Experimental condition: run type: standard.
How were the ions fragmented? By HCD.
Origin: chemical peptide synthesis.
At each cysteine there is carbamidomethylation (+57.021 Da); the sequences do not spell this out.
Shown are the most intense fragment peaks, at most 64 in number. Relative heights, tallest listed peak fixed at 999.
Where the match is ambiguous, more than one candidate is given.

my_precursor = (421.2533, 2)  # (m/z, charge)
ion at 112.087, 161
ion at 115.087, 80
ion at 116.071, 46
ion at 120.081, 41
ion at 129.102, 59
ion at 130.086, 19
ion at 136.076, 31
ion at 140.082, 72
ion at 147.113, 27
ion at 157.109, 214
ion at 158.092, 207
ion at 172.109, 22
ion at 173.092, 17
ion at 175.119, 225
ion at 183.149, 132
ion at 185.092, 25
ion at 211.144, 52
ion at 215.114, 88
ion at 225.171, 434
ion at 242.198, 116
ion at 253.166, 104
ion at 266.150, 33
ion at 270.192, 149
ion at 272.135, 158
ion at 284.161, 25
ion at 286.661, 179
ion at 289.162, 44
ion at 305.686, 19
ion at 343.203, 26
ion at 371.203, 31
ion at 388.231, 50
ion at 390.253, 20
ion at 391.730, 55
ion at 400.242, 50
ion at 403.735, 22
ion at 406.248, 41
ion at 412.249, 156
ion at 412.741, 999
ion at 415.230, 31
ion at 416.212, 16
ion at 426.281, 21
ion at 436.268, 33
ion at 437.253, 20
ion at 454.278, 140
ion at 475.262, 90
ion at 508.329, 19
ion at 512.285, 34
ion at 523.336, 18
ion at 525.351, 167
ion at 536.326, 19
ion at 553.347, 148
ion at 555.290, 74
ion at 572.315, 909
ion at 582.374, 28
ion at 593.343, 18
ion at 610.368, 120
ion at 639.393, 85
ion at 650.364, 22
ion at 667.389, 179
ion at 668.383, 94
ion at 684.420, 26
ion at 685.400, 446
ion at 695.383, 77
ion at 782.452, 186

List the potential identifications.
  RLPSVGGR - very strong

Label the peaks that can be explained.
y1 (175.119) | y3 (289.162) | y4 (388.231) | y5 (475.262) | y6 (572.315) | y6^2 (286.661) | y7 (685.400) | y7^2 (343.203) | b2 (270.192) | b4 (454.278) | b5 (553.347) | b6 (610.368) | b6^2 (305.686) | b7 (667.389) | y1-H2O (157.109) | y1-NH3 (158.092) | y2-NH3 (215.114) | y3-NH3 (272.135) | y4-NH3 (371.203) | y6-NH3 (555.290) | b2-NH3 (253.166) | b4-H2O (436.268) | b4-NH3 (437.253) | b6-NH3 (593.343) | b7-NH3 (650.364) | a2 (242.198) | a4 (426.281) | a5 (525.351) | a6 (582.374) | a7 (639.393) | precursor-H2O^2 (412.249) | precursor-NH3^2 (412.741) | int(LP-CO) (183.149) | int(PS) (185.092) | int(LP) (211.144) | int(PSV-H2O) (266.150) | int(PSV) (284.161) | imm R-NH3 (112.087)

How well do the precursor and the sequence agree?
The theoretical value, m/z 421.2538, yields a relative error of -1.1 ppm.

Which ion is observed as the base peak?
The identity of the m/z 412.741 peak is precursor-NH3^2: the whole peptide after loss of ammonia.

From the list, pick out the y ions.
y1, y3, y4, y5, y6 and y7.

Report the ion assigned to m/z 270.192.
m/z 270.192: b2, the first 2 residues (RL), charge 1+.